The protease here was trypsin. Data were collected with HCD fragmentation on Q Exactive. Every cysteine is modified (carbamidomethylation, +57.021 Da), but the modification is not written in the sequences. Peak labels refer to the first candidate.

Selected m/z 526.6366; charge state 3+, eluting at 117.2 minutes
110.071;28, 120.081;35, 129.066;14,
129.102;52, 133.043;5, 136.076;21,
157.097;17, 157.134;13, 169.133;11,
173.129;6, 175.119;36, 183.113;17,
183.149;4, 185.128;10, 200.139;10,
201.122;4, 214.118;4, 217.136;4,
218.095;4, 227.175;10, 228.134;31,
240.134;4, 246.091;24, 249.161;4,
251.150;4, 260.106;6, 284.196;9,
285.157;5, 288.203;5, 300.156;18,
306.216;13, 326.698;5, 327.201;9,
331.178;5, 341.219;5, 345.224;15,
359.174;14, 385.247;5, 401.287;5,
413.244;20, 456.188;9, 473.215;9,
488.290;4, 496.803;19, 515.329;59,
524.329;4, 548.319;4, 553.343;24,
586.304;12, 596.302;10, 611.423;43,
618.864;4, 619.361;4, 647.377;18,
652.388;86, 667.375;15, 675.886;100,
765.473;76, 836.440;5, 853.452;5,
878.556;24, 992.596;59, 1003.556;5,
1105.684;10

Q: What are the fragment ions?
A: 110.071 = imm. H, 129.066 = b2, 129.102 = GV-CO internal, 157.097 = GV internal, 175.119 = y1, 200.139 = a3, 214.118 = GVG internal, 227.175 = IL internal, 228.134 = b3, 246.091 = GGM internal, 251.150 = LH internal, 284.196 = LGL internal, 285.157 = b4, 288.203 = y2, 326.698 = y6 2+, 341.219 = INI internal, 345.224 = y3, 359.174 = MIN internal, 473.215 = b6, 488.290 = y9-NH3 2+, 496.803 = y9 2+, 515.329 = y5, 553.343 = y10 2+, 586.304 = b7, 618.864 = y11 2+, 619.361 = y11 2+ iso1, 647.377 = y12 2+, 652.388 = y6, 667.375 = y13-NH3 2+, 675.886 = y13 2+, 765.473 = y7, 878.556 = y8, 992.596 = y9, 1105.684 = y10

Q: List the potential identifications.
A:
1. AGVGGMINILHGLGLR (99%)

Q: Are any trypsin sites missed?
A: No site was missed.